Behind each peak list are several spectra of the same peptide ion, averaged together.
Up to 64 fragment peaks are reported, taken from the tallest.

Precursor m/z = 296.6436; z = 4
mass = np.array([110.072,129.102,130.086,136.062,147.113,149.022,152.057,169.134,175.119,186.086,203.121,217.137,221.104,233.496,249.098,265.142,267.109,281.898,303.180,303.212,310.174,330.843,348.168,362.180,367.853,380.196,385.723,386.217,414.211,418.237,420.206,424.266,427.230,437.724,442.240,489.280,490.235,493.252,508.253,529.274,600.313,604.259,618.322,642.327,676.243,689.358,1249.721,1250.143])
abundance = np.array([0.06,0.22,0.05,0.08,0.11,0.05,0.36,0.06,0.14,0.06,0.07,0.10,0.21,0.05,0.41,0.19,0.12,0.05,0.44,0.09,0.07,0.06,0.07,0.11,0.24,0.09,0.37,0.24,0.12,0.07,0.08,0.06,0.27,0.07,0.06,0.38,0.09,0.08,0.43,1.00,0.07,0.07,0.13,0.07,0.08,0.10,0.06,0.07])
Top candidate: EHLQM[Oxidation]PEQR
Confidence in the match: very strong
Intensity explained: 42% | Species: Escherichia coli
Fragment assignments:
- 529.274: y4
- 303.180: y2
- 508.253: b4
- 249.098: b2-H2O
- 265.142: y4(2+)
- 175.119: y1
- 267.109: b2
- 414.211: y3-H2O
- 362.180: b3-H2O
- 490.235: b4-H2O
- 380.196: b3
- 110.072: imm H

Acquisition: Origin (species): Escherichia coli. Tandem mass spectra were obtained by HCD.